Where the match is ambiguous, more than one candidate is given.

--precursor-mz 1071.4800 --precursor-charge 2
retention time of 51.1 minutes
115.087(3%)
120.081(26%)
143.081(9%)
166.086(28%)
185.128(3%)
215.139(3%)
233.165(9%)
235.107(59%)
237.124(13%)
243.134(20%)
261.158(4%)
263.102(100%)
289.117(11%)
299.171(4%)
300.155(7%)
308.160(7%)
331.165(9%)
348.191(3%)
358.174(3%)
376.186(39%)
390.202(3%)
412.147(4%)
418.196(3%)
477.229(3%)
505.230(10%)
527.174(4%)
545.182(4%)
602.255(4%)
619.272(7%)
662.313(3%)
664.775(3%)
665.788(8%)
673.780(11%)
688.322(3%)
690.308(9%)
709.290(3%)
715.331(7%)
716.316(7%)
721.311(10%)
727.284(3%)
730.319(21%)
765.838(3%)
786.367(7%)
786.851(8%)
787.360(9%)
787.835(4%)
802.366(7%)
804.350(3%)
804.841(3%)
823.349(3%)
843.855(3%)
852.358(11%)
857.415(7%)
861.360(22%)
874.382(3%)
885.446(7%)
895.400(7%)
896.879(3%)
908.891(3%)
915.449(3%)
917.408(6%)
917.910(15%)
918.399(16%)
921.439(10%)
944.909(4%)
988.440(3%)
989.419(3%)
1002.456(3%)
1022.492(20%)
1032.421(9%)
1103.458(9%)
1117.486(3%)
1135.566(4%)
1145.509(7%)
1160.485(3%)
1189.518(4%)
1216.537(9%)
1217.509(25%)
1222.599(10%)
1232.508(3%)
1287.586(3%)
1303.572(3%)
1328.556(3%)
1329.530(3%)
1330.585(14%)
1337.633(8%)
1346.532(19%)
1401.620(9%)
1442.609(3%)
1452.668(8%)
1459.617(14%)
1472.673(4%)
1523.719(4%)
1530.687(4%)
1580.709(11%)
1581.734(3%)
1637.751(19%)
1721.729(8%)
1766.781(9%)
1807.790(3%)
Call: DFIEGGADDSITRDDNIAAF (99%)
Modifications: none
Chemical formula: C91H136N24O36
Error: -4.4 ppm
Share of listed intensity explained: 59%
From protein: 2-Hydroxyacid oxidase 2 (HAO2, Q9NYQ3)
Location: 23-42
Taxon: Homo sapiens
Observed mass: 2140.945 Da
Order not shown by the fragments: D1-F2, R13-D15
Marked peaks:
263.102 b2
235.107 a2
376.186 b3
166.086 y1
120.081 imm(F)
861.360 b16 2+
1022.492 y9
243.134 internal IE
1637.751 y16
917.910 b17 2+
237.124 y2
1580.709 y15
852.358 b16-H2O 2+
921.439 y8
505.230 b4
1222.599 y11
143.081 internal AA
1766.781 y17
690.308 b7
233.165 internal FI-CO
1721.729 b16
1452.668 y13
1337.633 y12
308.160 y3
300.155 internal IEG
619.272 b6
261.158 internal FI
299.171 internal NIA
1523.719 y14
944.909 b18-NH3 2+
1135.566 y10
358.174 b3-H2O
804.350 b15 2+
215.139 internal IT
348.191 a3
185.128 internal IA
390.202 internal FIE
662.313 a7
908.891 b17-H2O 2+
115.087 internal AA-CO

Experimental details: Species of origin: Homo sapiens. The technique used to fragment the peptides was HCD.